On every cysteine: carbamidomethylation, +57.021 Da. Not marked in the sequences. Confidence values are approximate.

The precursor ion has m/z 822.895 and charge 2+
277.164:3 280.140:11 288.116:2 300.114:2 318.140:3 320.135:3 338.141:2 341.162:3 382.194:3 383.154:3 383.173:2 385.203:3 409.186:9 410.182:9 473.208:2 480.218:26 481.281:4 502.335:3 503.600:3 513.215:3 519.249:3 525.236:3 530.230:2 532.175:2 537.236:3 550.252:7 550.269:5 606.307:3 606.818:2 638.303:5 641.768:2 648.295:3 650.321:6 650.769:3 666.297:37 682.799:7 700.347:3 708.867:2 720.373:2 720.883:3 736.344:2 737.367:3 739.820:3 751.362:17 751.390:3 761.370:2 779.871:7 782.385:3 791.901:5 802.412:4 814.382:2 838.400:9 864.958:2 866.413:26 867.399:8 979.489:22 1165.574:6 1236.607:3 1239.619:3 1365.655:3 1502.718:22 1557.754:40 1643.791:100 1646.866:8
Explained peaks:
mz,ion
866.41,y8
979.49,y9
1165.57,y10
1236.61,y11
1365.66,y12
1502.72,y13
280.14,b3
409.19,b4
480.22,b5
666.30,b6
385.20,y4-NH3
802.41,y8-CH4SO
648.30,b6-H2O
761.37,b7-H2O
638.30,a6
814.38,precursor-NH3++
Suggested sequence: AAHEAWLPGYM(+15.99)SAPK [good]
Matched intensity: 36%; Cleavages seen: 6 of 14; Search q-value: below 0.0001; From protein: Phosphoribosylformylglycinamidine synthase subunit PurL (purL, Q9A5F0); Position in protein: 724-738; Residues the ladder does not order: P8-K15

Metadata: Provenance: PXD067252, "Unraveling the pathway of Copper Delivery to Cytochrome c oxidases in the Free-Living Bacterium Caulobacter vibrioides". The sample was prepared from Caulobacter vibrioides NA1000. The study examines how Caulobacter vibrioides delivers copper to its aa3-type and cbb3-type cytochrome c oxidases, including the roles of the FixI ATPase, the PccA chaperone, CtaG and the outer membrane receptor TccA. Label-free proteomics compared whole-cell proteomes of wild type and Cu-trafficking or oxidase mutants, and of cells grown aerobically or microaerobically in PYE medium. Experimental condition: strain: NA1000; material: whole cells. Proteins were cut into peptides with trypsin. Spectra from timsTOF Pro.